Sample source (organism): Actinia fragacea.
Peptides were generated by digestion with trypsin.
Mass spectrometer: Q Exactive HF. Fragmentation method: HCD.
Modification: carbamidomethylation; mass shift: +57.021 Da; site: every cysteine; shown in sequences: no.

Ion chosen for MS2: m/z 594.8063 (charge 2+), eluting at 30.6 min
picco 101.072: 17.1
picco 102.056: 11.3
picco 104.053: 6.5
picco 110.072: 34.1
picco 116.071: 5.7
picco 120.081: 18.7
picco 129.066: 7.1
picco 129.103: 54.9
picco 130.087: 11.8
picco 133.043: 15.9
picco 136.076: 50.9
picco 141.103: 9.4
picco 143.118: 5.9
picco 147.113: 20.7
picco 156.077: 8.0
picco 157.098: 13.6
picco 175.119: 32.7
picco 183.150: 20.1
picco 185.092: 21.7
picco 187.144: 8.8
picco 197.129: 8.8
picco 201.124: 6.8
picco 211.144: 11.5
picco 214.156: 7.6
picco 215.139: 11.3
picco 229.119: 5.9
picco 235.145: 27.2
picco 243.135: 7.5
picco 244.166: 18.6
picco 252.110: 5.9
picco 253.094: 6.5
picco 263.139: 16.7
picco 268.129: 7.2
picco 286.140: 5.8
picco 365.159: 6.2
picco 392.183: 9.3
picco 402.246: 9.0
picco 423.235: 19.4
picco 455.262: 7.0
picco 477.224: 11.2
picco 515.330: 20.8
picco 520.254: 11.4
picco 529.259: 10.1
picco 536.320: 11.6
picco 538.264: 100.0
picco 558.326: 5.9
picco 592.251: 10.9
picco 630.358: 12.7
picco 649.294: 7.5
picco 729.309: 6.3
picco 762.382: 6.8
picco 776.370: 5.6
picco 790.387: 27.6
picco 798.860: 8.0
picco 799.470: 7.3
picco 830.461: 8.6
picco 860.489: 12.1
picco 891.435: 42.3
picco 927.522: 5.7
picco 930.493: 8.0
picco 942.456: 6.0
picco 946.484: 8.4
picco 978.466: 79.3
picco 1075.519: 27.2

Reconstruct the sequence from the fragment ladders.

The uncharged mass of the precursor at m/z 594.8063 (2+) is 1187.598 Da.

Series: y; read from: C-terminus; start: water plus a proton (19.018):
y1 175.119: +156.101 = R
y3 402.246: +227.127 = a gap that could be A + R, or L/I + N, or Q + V
y4 515.330: +113.084 = L/I
y5 630.358: +115.028 = D
y6 790.387: +160.029 = C(+57.02)
y7 891.435: +101.048 = T
y8 978.466: +87.031 = S
y9 1075.519: +97.053 = P
How far from the last y ion to MH+? 113.09 = L/I

Result: LPSTCDL[gap 227.127]R, incomplete where a mass is shown. Read L as L or I.

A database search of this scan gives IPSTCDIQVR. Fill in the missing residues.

- QV: calculated 227.127, observed 227.127
Peptide mass: 1187.597 Da (calculated).

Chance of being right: 99%
Peaks accounted for: 538.264 is y9++, 978.466 is y8, 891.435 is y7, 175.119 is y1, 790.387 is y6, 1075.519 is y9, 515.330 is y4, 183.150 is a2, 101.072 is immonium Q, 133.043 is immonium C(cam), 630.358 is y5, 211.144 is b2, 529.259 is y9-H2O++, 402.246 is y3, 268.129 is int(PST-H2O), 286.140 is int(PST)